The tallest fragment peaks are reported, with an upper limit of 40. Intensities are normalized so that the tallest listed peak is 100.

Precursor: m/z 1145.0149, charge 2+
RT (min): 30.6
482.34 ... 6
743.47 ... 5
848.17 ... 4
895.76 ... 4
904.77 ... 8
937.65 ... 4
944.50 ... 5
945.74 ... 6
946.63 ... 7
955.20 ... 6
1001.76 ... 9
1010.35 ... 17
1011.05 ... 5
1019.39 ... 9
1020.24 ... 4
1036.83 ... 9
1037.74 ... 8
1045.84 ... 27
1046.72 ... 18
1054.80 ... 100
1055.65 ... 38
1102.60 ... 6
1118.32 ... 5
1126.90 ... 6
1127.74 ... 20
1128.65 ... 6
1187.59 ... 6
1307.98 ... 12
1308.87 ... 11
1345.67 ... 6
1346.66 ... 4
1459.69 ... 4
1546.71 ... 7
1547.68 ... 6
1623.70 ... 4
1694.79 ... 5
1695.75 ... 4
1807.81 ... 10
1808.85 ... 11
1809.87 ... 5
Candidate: NGGLGSSGLSNGTGSTM[Oxidation]EALTQAY, fairly confident
Molecular formula: C92H149N27O39S
Theoretical neutral mass: 2288.0227 Da
Error: -3.2 ppm
Intensity explained: 20%
Source protein: CUGBP Elav-like family member 1 (CELF1, Q92879)
Taxon: Homo sapiens
Neutral mass: 2288.015 Da
Stretches of unproven order: N1-L9, G12-T13, G14-E18, T21-Y24
Assigned peaks: b20 M+1 = 1808.85; b20 = 1807.81; y15 = 1546.71; y13 = 1345.67; y15 M+1 = 1547.68; y4 = 482.34; b13 = 1102.60; y11 = 1187.59; b9 = 743.47; b11 = 944.50; b19 = 1694.79; b19 M+1 = 1695.75; y13 M+1 = 1346.66; y14 = 1459.69; b18 = 1623.70

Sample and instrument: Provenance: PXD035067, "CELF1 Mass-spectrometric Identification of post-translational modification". Organism(s): Homo sapiens. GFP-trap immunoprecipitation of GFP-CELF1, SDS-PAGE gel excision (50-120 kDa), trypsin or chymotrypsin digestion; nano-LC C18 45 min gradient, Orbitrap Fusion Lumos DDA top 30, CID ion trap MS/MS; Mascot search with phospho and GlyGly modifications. Experimental condition: strain: MCF-10A; material: cells, GFP-CELF1 immunoprecipitate gel band; genotype: overexpression of GFP-tagged wild-type CELF1; extract: chymotrypsin digest. The protease used was chymotrypsin. Fragmentation by CID; spectra measured on Orbitrap Fusion Lumos. The fragment scans are low resolution (about ±0.5 m/z).